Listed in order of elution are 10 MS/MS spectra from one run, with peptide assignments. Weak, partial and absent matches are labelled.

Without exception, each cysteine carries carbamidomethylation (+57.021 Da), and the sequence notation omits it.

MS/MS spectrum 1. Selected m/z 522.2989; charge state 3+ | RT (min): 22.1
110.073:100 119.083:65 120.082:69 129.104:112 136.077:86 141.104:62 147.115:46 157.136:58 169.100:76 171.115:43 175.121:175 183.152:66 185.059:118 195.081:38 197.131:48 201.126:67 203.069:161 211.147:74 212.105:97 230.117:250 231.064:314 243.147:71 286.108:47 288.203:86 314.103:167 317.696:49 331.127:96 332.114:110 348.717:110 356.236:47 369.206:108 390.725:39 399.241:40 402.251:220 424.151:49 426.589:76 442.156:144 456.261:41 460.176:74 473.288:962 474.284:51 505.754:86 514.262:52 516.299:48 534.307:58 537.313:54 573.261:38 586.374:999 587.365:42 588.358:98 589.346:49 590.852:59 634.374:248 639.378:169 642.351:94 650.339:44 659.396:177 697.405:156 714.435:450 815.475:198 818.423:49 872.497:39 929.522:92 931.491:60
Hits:
#1 LPAPSLSHQPPPAPR | 65%
Annotated peaks: 175.12 y1, 537.31 y5, 634.37 y6, 317.70 y6^2+, 642.35 y12^2+, 211.15 b2, 931.49 b9, 183.15 a2, 516.30 parent-18^3+, 110.07 immonium H

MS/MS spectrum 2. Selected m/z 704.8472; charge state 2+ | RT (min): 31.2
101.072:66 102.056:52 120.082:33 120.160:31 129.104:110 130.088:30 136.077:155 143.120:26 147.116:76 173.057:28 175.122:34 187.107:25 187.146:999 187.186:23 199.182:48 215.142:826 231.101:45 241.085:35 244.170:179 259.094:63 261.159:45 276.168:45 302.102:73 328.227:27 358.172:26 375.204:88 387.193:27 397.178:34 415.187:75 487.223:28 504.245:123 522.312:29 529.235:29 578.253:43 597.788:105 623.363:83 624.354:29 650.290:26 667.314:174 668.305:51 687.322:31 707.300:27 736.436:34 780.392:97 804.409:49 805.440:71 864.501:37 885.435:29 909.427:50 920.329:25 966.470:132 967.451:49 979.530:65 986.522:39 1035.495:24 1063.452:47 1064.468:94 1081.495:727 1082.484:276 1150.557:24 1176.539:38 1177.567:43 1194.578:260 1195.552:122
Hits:
#1 GDEQDQITFVTR | 90%
Modifications: none
Protein match: E3 ubiquitin-protein ligase HUWE1 (HUWE1, Q7Z6Z7)
Position in protein: 420-431
Residues the ladder does not order: G1-D2, F9-V10
Annotated peaks: 175.12 y1, 276.17 y2, 522.31 y4, 623.36 y5, 736.44 y6, 864.50 y7, 979.53 y8, 173.06 b2, 302.10 b3, 667.31 y11-18^2+, 101.07 immonium Q, 102.06 immonium E, 120.08 immonium F

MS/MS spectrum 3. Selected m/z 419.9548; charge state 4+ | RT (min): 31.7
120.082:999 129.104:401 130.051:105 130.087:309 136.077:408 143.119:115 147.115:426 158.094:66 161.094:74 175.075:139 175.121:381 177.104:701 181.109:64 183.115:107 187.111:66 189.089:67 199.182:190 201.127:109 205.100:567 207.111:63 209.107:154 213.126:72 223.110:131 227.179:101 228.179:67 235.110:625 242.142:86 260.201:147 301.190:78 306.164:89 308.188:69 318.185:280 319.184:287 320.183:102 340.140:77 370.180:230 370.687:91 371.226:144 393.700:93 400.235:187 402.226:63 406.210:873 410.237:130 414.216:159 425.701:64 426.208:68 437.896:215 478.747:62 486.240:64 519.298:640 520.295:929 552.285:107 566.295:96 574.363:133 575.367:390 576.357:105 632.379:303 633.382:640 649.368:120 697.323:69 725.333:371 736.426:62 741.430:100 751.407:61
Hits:
#1 DSYAHFGIHEEMLK | 90%
Modifications: none
Residues the ladder does not order: D1-Y3, G7-I8, H9-E10, E11-M12
Annotated peaks: 147.12 y1, 260.20 y2, 520.30 y4, 393.70 y6^2+, 478.75 y8^2+, 552.29 y9^2+, 414.22 y10^3+, 437.90 y11^3+, 129.10 y1-18, 130.09 y1-17, 175.08 a2, 318.19 internal-FGI, 120.08 immonium F, 136.08 immonium Y

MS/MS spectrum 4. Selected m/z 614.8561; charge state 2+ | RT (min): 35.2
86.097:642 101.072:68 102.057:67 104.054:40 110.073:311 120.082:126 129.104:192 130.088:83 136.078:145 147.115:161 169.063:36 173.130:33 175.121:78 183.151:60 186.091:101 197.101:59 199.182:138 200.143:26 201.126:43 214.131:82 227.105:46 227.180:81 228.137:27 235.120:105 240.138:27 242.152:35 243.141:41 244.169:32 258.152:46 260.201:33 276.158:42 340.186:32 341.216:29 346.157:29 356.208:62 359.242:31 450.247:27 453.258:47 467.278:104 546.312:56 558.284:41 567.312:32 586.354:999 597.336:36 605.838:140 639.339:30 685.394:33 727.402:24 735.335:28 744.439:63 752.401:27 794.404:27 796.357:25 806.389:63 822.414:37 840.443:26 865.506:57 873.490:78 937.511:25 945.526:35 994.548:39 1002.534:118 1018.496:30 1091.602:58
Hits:
#1 LLEEQGSIALR | 50%
Annotated peaks: 175.12 y1, 359.24 y3, 744.44 y7, 873.49 y8, 1002.53 y9, 227.18 b2, 199.18 a2, 605.84 parent-18^2+, 86.10 immonium L/I, 101.07 immonium Q, 102.06 immonium E

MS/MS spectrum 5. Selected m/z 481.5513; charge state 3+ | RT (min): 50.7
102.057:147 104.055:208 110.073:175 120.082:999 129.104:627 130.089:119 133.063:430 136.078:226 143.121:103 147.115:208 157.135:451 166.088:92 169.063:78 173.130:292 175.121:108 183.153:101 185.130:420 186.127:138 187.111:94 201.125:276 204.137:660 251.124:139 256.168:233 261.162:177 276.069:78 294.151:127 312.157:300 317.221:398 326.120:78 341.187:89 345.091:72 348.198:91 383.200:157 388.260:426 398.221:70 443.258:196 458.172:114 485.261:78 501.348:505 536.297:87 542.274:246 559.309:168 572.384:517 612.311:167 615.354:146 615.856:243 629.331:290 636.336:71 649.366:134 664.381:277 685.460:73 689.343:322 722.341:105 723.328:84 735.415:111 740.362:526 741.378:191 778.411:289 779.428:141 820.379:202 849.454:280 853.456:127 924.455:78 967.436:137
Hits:
#1 DCSLFMFGSHNK | 98%
Modifications: only the fixed ones
Protein match: Ribosome production factor 2 homolog (RPF2, Q9H7B2)
Position in protein: 86-97
Residues the ladder does not order: D1-C2, S3-F5
Annotated peaks: 147.12 y1, 261.16 y2, 398.22 y3, 485.26 y4, 542.27 y5, 689.34 y6, 820.38 y7, 276.07 b2, 129.10 y1-18, 130.09 y1-17, 345.09 b3-18, 458.17 b4-18, 348.20 internal-SLF, 104.06 immonium M, 110.07 immonium H, 120.08 immonium F

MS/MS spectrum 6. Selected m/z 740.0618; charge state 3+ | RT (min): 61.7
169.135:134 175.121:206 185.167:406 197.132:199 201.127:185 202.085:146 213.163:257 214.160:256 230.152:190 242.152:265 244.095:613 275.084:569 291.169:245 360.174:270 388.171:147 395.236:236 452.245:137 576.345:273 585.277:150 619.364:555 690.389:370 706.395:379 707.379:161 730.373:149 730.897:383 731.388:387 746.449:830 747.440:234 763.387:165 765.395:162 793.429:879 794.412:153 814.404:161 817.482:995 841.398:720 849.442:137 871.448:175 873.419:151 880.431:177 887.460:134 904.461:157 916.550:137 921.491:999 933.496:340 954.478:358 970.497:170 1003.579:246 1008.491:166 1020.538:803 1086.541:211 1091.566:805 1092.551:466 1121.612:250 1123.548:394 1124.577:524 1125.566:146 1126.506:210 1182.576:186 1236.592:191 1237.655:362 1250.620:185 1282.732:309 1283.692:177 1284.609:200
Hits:
#1 TKPQDMISAGGESVAGITAISGK | 90%
Modifications: none
Protein match: Calpastatin (CAST, P20810)
Position in protein: 101-123
Residues the ladder does not order: T1-K2, P3-I7, S8-G11, G16-I17, T18-I20, S21-K23
Annotated peaks: 291.17 y3, 576.35 y6, 746.45 y8, 817.48 y9, 916.55 y10, 1003.58 y11, 230.15 b2, 814.40 b7, 1086.54 b11, 954.48 b9-18, 1284.61 b13-18

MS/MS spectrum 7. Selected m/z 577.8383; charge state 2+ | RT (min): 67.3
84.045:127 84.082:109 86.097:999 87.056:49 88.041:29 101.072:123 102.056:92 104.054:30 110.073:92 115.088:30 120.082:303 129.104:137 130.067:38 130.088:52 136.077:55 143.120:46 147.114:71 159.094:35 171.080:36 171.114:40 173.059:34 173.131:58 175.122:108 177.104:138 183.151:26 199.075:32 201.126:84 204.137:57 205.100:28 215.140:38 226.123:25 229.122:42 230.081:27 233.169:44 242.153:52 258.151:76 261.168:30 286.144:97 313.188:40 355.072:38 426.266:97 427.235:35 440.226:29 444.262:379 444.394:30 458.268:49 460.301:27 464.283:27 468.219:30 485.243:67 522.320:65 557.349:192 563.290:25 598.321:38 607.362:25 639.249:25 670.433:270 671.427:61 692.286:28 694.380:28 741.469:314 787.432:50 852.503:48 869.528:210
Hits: not identified

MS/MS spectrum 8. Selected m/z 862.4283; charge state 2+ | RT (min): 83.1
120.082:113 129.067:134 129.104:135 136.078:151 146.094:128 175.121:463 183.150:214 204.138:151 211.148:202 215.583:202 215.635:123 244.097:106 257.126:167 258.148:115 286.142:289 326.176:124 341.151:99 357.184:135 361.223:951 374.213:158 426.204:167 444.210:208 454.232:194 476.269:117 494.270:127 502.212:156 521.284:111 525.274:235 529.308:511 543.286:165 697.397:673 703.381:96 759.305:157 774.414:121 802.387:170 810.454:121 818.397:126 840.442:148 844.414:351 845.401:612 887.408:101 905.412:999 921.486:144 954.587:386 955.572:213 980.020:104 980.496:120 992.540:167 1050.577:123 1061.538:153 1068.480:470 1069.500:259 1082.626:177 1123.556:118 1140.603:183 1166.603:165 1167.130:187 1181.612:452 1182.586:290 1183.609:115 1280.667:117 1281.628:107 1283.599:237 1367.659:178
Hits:
#1 DGLASVLYPGCDTLDK | 90%
Modifications: only the fixed ones
Protein match: Fatty acid CoA ligase Acsl3 (ACSL3, O95573)
Position in protein: 75-90
Residues the ladder does not order: D1-L3, P9-D12, T13-K16
Annotated peaks: 476.27 y4, 905.41 y8, 1068.48 y9, 1367.66 y12, 286.14 b3, 357.18 b4, 444.21 b5, 543.29 b6, 129.10 y1-18, 887.41 y8-18, 426.20 b5-18, 525.27 b6-18, 258.15 a3, 374.21 internal-LYP, 136.08 immonium Y

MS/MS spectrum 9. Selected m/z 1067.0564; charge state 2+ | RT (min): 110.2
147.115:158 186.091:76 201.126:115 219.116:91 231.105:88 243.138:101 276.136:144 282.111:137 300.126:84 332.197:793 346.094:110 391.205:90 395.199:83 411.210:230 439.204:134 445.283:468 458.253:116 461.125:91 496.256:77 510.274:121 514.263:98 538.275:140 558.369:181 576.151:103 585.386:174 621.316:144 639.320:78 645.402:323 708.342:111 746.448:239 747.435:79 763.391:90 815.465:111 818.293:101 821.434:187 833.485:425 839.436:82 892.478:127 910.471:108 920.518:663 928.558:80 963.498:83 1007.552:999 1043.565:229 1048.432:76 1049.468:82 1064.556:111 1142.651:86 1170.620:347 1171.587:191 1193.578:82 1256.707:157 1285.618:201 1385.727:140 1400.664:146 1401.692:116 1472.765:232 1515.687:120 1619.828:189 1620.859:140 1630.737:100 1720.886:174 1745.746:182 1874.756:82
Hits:
#1 DPSLTFSENVDLTEPIISR | 90%
Modifications: none
Protein match: DNA replication licensing factor MCM2 (MCM2, P49736)
Position in protein: 638-656
Residues the ladder does not order: D1-L4, T13-R19
Annotated peaks: 815.47 y7, 928.56 y8, 1043.57 y9, 1142.65 y10, 1256.71 y11, 1385.73 y12, 1472.77 y13, 1619.83 y14, 1720.89 y15, 282.11 b3-18, 395.20 b4-18

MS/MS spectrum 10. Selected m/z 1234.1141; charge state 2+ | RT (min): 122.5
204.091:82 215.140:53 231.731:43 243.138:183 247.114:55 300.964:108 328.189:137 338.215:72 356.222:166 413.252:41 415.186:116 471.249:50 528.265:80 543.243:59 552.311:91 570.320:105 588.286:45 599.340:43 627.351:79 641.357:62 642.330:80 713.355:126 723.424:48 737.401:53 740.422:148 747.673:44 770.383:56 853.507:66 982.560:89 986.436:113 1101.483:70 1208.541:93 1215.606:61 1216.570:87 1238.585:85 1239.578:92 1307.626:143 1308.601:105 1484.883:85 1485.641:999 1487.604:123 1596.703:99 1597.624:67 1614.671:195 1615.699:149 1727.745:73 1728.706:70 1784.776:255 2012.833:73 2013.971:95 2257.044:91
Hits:
#1 EILVDLGLEPSEADCIAVQHVC | 90%
Modifications: only the fixed ones
Protein match: Hexokinase HKDC1 (HKDC1, Q2TB90)
Position in protein: 354-375
Residues the ladder does not order: E1-I2, V4-D5, P10-A13, C15-V18, Q19-C22
Annotated peaks: 543.24 y4, 986.44 y8, 1101.48 y9, 1485.64 y13, 1614.67 y14, 1727.75 y15, 1784.78 y16, 243.14 b2, 356.22 b3, 570.32 b5, 740.42 b7, 853.51 b8, 982.56 b9, 1596.70 y14-18, 552.31 b5-18, 215.14 a2, 328.19 internal-LVD

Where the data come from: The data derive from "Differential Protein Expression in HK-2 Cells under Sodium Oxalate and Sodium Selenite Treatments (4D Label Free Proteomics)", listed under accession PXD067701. The sample was prepared from Homo sapiens. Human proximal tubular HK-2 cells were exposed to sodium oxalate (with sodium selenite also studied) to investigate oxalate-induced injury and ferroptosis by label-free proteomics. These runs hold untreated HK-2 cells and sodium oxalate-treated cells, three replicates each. Experimental condition: strain: HK-2; material: cells. The sample was digested using trypsin. Instrument: Q Exactive; fragmentation: HCD.